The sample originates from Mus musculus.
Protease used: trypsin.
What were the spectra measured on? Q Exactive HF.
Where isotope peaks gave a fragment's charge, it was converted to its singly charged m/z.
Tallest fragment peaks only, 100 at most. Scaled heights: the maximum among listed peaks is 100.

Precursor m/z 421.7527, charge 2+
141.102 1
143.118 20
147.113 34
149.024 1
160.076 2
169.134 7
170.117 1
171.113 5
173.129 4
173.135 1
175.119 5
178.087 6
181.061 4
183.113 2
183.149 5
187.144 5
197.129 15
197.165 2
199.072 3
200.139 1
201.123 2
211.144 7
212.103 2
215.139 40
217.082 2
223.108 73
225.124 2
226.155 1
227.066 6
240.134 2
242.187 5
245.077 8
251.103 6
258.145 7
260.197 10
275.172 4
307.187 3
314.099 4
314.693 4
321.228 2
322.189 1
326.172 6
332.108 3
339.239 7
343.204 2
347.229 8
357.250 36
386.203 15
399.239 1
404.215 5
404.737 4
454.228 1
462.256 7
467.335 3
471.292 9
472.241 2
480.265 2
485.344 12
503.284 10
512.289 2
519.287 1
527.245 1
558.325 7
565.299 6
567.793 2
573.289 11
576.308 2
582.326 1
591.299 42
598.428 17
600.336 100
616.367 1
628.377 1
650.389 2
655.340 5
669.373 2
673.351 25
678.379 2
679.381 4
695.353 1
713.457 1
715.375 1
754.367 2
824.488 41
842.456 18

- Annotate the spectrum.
  y1 (147.113) | a2 (217.082) | b2-H2O (227.066) | y2-H2O (242.187) | b2 (245.077) | y2 (260.197) | y3-H2O (339.239) | y3 (357.250) | y4-H2O (467.335) | y4 (485.344) | b5-H2O (565.299) | y5 (598.428) | b6-H2O (678.379) | y6 (713.457)

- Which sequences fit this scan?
  EDIKPLK
How sure: 99%

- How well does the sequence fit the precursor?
  Compared with the calculated m/z (421.7527), the error amounts to -0.1 ppm.

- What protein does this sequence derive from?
  DNA topoisomerase 1 (Top1, Q04750), residues 133 to 139.

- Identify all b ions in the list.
  b2.

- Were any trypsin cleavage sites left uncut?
  No missed sites.